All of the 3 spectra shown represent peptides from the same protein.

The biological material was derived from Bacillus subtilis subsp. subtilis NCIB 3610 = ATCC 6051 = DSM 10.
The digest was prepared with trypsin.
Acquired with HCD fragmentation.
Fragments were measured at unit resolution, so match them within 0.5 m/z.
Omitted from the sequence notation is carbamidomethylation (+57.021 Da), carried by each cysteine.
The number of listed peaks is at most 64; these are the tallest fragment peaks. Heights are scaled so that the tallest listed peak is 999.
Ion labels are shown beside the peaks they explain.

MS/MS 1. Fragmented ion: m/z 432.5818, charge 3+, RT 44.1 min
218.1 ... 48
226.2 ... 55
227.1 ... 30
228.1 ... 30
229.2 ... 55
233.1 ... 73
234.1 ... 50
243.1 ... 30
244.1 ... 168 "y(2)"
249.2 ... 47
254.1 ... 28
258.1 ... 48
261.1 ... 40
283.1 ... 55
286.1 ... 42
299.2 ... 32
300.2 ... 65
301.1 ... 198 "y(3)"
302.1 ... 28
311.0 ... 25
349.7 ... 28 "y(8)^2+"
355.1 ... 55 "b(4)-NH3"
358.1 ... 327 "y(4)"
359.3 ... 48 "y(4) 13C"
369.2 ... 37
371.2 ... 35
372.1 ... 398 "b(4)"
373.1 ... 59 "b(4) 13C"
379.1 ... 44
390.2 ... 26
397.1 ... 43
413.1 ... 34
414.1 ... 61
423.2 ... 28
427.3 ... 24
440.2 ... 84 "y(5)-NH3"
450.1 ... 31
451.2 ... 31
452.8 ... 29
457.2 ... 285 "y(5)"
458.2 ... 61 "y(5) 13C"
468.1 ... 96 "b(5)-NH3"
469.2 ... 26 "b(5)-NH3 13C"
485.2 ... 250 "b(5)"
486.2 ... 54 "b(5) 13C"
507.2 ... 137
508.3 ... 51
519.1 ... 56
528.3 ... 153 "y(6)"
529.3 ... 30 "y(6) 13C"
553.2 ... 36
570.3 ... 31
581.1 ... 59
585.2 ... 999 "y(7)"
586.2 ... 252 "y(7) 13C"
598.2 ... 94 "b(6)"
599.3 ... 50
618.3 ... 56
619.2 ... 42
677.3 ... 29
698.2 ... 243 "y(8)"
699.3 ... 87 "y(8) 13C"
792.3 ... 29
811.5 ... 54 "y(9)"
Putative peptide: NADAILLGAVGGPK - very high, 99%

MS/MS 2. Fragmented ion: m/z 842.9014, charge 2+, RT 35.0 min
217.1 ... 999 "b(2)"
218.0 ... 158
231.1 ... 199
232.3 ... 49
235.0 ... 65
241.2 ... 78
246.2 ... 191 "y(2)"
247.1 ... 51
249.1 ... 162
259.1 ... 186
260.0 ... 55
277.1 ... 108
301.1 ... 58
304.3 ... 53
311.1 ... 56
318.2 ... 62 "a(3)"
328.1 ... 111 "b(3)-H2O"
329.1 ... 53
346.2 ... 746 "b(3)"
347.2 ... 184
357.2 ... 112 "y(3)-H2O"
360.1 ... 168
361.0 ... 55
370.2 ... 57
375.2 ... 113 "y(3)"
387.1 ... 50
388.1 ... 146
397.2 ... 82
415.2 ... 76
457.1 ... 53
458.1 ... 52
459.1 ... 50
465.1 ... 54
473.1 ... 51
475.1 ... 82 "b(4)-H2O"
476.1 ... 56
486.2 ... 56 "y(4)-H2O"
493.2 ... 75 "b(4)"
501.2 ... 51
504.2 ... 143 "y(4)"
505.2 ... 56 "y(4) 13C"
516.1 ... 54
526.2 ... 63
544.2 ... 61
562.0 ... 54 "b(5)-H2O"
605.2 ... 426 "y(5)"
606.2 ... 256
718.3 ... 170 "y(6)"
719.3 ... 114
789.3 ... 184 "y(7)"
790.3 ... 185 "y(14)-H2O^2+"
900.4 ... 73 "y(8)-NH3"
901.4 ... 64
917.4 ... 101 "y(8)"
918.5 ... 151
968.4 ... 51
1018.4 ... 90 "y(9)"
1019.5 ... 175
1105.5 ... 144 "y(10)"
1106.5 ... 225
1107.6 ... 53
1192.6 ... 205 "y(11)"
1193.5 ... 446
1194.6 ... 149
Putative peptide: SEEFSSTQAITEEVK - very high, 99%

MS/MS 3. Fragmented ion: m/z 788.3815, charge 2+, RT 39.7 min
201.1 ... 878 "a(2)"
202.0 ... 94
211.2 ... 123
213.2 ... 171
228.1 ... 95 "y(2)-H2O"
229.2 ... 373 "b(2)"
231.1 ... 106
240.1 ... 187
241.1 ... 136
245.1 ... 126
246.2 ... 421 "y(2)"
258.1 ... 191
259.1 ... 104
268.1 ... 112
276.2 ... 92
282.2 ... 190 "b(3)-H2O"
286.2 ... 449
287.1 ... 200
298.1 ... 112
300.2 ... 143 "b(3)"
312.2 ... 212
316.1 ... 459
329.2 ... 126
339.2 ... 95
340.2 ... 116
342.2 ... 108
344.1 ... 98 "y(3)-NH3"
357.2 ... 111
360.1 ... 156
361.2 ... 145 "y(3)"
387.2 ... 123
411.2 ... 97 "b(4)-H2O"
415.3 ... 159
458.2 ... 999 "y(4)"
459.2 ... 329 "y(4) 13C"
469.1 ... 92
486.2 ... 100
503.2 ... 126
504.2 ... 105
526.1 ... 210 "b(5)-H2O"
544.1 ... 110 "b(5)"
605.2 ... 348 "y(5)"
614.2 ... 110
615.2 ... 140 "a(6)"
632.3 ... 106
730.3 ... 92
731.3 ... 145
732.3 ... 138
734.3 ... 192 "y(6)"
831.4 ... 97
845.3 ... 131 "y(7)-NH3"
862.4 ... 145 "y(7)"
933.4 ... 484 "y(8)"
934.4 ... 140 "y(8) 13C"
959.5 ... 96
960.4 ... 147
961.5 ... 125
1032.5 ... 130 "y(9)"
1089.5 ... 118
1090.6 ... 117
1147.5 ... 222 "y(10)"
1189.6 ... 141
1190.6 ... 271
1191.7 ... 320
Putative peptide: EVAEDVAQEFPDVK - very high, 99%

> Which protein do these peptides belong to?
3-isopropylmalate dehydrogenase (leuB, P05645).

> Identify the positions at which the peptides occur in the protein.
NADAILLGAVGGPK (65-78), EVAEDVAQEFPDVK (204-217), SEEFSSTQAITEEVK (339-353).

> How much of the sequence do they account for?
43 of 365 residues (12%).